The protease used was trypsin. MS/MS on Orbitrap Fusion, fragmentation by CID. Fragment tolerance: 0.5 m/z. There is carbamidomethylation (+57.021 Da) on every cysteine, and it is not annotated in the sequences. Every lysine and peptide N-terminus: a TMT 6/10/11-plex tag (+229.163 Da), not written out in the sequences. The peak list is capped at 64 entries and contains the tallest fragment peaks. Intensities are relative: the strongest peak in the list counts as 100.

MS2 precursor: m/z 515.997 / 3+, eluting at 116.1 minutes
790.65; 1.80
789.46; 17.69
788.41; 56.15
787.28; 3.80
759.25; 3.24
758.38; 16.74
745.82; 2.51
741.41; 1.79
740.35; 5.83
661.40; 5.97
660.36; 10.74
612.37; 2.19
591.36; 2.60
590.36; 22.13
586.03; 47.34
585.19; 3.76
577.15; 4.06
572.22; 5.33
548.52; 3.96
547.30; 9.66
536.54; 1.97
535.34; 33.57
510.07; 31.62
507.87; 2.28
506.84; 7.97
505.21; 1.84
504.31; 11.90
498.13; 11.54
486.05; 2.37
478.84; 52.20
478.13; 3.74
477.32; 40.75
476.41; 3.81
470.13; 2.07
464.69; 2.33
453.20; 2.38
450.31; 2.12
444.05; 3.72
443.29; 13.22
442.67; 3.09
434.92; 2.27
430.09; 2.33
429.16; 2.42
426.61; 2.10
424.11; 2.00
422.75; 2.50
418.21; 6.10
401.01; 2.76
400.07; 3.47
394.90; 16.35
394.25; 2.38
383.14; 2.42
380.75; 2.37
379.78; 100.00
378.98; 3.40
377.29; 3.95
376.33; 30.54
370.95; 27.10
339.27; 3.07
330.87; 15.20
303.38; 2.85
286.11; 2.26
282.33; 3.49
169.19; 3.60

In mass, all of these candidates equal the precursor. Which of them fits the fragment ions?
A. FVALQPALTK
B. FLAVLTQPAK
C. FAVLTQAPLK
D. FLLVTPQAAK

A.

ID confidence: 0.99
Matched peaks:
b4 2+: 330.87
y5-H2O 2+: 370.95
y1: 376.33
y5 2+: 379.78
b5 2+: 394.90
b6 2+: 443.29
b2: 476.41
y2: 477.32
y2 isotope: 478.13
b7 2+: 478.84
prec-H2O 3+: 510.07
b8 2+: 535.34
b3: 547.30
b9 2+: 586.03
y3: 590.36
y3 isotope: 591.36
b4: 660.36
y5: 758.38
y5 isotope: 759.25
b5: 788.41
b5 isotope: 789.46